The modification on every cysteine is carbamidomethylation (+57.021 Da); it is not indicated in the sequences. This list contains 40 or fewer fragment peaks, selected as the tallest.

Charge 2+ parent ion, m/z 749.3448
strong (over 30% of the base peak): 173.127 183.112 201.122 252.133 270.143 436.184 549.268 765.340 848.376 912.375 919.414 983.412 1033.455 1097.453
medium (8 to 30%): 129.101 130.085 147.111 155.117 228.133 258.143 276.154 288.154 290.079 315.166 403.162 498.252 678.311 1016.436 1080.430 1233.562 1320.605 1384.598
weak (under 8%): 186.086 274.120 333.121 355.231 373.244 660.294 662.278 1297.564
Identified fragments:
* 147.111 = y1 +K
* 276.154 = y2 +E
* 436.184 = y3 +C
* 549.268 = y4 +L
* 678.311 = y5 +E
* 765.340 = y6 +S
* 912.375 = y7 +M[Oxidation]
* 983.412 = y8 +A
* 1097.453 = y9 +N
* 1297.564 = y11 +SI
* 1384.598 = y12 +S
* 201.122 = b2 +IS
* 288.154 = b3 +S
* 129.101 = y1-H2O
* 130.085 = y1-NH3
* 258.143 = y2-H2O
* 660.294 = y5-H2O
* 848.376 = y7-CH4SO
* 919.414 = y8-CH4SO
* 1033.455 = y9-CH4SO
* 1080.430 = y9-NH3
* 1320.605 = y12-CH4SO
* 183.112 = b2-H2O
* 270.143 = b3-H2O
* 498.252 = b5-NH3
* 173.127 = a2
* 186.086 = internal-NA
* 228.133 = internal-IN
* 274.120 = internal-LC
* 290.079 = internal-CE
* 315.166 = internal-SIN
* 333.121 = internal-NAM[Oxidation]
* 403.162 = internal-ELC
Peptide call: ISSINAM[Oxidation]SELCEK (very strong, 99%)
Error: -6.7 ppm
Source protein: UDP-glucose 6-dehydrogenase (Fjoh_0358, A5FN20)
Species: Flavobacterium johnsoniae

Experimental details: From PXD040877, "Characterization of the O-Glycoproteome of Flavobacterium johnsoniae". Sample origin: Flavobacterium johnsoniae UW101. Enzyme used for proteolysis: trypsin. Which instrument? Orbitrap Fusion Lumos.